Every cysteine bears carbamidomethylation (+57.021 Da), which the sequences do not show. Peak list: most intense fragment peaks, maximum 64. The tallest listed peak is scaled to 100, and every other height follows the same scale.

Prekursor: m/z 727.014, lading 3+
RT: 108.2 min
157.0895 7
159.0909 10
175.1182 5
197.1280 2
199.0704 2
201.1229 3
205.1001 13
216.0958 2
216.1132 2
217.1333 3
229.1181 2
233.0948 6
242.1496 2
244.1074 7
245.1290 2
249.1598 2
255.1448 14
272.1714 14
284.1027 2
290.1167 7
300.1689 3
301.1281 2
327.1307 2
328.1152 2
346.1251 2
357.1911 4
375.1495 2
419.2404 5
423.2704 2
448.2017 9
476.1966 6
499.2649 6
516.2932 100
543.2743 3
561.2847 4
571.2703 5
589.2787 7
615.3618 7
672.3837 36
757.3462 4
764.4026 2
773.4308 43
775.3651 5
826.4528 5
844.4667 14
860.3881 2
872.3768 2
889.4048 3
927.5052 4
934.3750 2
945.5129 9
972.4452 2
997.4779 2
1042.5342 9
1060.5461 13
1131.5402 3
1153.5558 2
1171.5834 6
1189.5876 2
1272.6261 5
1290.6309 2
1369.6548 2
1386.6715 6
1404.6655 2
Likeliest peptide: TMGWLWNTEDTATGVPFPR (prob. 99%)
Chemical formula: C99H143N25O29S
Monoisotopic mass: 2178.0204 Da
Bond coverage: 17 of 18
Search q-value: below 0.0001
Protein: DUF4776 domain-containing protein (g.10881, A0A1B6GNJ3)
Observed mass: 2178.020 Da
Order not fixed by the main ion series: T1-M2
Explained peaks: 516.2932 y4, 773.4308 y7, 672.3837 y6, 255.1448 y2-NH3, 844.4667 y8, 272.1714 y2, 205.1001 a2, 1060.5461 y10, 159.0909 imm(W), 945.5129 y9, 1042.5342 y10-H2O, 448.2017 a4, 615.3618 y5, 244.1074 int(GW), 589.2787 b5, 290.1167 b3, 499.2649 y4-NH3, 233.0948 b2, 1386.6715 y13-H2O, 1171.5834 y11-H2O, 476.1966 b4, 775.3651 b6, 1272.6261 y12-H2O, 419.2404 y3, 571.2703 b5-H2O, 826.4528 y8-H2O, 175.1182 y1, 757.3462 b6-H2O, 927.5052 y9-H2O, 357.1911 int(GWL), 561.2847 a5, 300.1689 int(WL), 543.2743 int(GWLW), 217.1333 int(PF-CO), 889.4048 b7, 1189.5876 y11, 1290.6309 y12, 346.1251 int(TED), 301.1281 int(WN), 1404.6655 y13, 216.1132 int(GW-CO), 375.1495 int(MGW), 328.1152 int(TED-H2O), 245.1290 int(PF), 216.0958 int(NT), 872.3768 b7-NH3, 972.4452 b8-H2O, 197.1280 int(VP)

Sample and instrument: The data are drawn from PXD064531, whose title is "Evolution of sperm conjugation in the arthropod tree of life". Spermatostyles microdissected from seminal vesicles, sperm removed, solubilised in Laemmli buffer, separated by SDS-PAGE into 4 slices, in-gel trypsin digestion; nanoLC C18 90 min gradient on Orbitrap Fusion Lumos, data-dependent top-20 CID MS/MS. The sample: organism: Cuerna striata; material: spermatostyles (pooled from several males); extract: SDS-PAGE gel slice, in-gel tryptic digest; fraction: gel slice 3. The protein sample was treated with trypsin for digestion. MS used: Orbitrap Fusion Lumos.